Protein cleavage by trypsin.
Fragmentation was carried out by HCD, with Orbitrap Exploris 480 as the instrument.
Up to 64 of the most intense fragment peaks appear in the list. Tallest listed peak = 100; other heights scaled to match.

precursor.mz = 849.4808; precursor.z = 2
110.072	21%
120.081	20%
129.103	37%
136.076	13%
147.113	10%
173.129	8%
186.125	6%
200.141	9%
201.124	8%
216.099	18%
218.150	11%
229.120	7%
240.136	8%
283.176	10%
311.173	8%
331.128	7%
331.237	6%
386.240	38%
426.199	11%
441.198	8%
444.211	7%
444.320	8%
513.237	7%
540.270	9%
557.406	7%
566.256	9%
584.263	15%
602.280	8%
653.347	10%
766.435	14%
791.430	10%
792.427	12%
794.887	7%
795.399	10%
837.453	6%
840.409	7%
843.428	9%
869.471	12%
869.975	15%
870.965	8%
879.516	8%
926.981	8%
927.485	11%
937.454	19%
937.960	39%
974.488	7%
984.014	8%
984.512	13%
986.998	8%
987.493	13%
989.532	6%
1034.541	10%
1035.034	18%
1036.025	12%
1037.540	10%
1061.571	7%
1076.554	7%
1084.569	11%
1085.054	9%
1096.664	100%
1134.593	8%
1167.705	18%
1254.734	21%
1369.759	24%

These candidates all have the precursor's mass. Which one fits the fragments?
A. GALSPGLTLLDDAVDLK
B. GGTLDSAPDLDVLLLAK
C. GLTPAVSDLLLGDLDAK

B, i.e. GGTLDSAPDLDVLLLAK. Count of matched b and y ions: 2 for A, 12 for B and 2 for C.

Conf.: 90%
Fragment annotation:
y1-H2O: 129.103
y1: 147.113
y2-H2O: 200.141
y2-NH3: 201.124
b3: 216.099
y2: 218.150
b4-H2O: 311.173
y3: 331.237
b5-H2O: 426.199
internal-PDLD: 441.198
b5: 444.211
y4: 444.320
b6-H2O: 513.237
internal-PDLDV: 540.270
y5: 557.406
b7-H2O: 584.263
b7: 602.280
y10: 1096.664
y11: 1167.705
y12: 1254.734
y13: 1369.759